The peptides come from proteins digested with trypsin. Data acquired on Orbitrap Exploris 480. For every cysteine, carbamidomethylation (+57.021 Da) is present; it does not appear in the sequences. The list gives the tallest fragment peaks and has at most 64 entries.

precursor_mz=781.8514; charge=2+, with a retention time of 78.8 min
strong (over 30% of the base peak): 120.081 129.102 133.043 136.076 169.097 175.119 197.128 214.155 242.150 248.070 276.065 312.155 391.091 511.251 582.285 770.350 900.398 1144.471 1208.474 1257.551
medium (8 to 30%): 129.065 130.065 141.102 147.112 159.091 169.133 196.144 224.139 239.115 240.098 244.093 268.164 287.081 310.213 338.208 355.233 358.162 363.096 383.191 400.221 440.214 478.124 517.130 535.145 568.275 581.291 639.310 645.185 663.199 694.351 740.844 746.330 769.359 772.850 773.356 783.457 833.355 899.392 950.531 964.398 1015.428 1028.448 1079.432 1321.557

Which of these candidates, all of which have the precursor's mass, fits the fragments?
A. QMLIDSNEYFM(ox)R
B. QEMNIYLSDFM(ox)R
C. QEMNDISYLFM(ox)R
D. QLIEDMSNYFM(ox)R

QLIEDMSNYFM(ox)R, candidate D. b and y ions matched: 1 for A, 1 for B, 1 for C and 9 for D.

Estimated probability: 98%
Fragment ions: a2 = 214.16 | imm. F = 120.08 | y7-CH4SO = 900.40 | b2 = 242.15 | y9-CH4SO = 1144.47 | b5-NH3 = 582.29 | y10-CH4SO = 1257.55 | y9 = 1208.47 | imm. Y = 136.08 | y1 = 175.12 | b2-H2O = 224.14 | y8-CH4SO = 1015.43 | y6-CH4SO = 769.36 | y10 = 1321.56 | y8 = 1079.43 | prec-H2O++ iso1 = 773.36 | y6 = 833.36 | prec-H2O++ = 772.85 | b3-NH3 = 338.21 | b3 = 355.23 | y7 = 964.40 | y5 = 746.33 | internal-IED = 358.16 | b5-H2O = 581.29